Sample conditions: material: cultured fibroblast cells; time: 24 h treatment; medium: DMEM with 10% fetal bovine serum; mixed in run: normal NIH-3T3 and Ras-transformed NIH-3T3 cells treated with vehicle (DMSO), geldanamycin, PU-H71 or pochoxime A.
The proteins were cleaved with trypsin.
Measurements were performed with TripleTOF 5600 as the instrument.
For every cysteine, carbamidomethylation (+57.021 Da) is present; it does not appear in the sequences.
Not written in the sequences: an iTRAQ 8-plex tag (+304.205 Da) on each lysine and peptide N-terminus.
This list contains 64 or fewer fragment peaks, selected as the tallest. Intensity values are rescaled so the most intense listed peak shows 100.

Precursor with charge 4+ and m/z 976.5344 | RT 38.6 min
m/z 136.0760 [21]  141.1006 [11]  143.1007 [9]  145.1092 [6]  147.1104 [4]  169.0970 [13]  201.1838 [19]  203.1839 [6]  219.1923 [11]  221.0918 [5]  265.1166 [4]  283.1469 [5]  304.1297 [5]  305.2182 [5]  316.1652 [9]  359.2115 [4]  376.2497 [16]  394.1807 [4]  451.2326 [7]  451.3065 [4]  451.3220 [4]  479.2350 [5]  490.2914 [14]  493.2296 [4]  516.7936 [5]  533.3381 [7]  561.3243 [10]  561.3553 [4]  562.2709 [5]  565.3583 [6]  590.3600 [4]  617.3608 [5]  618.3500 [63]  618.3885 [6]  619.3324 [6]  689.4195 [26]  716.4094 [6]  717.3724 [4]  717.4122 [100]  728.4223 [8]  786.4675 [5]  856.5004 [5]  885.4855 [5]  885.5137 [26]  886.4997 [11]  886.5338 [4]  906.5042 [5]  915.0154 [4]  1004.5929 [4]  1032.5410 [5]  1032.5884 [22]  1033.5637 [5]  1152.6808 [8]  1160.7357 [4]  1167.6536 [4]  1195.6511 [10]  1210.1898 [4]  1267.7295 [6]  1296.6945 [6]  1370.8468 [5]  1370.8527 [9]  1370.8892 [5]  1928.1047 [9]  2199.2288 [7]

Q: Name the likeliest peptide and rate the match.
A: AGGAGVPAFYTSTGYGTLVQEGGSPIKYNK [near certain, 99%]

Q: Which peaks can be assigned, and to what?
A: imm. Y = 136.0760; int PA-CO = 141.1006; int PA = 169.0970; int GY = 221.0918; int YT = 265.1166; int PAF = 316.1652; b1+ = 376.2497; y1+ = 451.3220; b3+ = 490.2914; b4+ = 561.3243; y2+ = 565.3583; b5+ = 618.3500; a6+ = 689.4195; b6+ = 717.4122; y3+ = 728.4223; y9++ = 786.4675; b8+ = 885.5137; y11-NH3++ = 906.5042; y11++ = 915.0154; b9+ = 1032.5884; y4+ = 1160.7357; b10+ = 1195.6511; y17++ = 1210.1898; b11+ = 1296.6945; y6+ = 1370.8527; y12+ = 1928.1047; y15+ = 2199.2288

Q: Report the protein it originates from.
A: Succinyl-CoA:3-ketoacid coenzyme A transferase 1, mitochondrial (Oxct1, Q9D0K2), residues 147 to 176.

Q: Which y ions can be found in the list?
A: y1, y2, y3, y4, y6, y9, y11, y12, y15 and y17.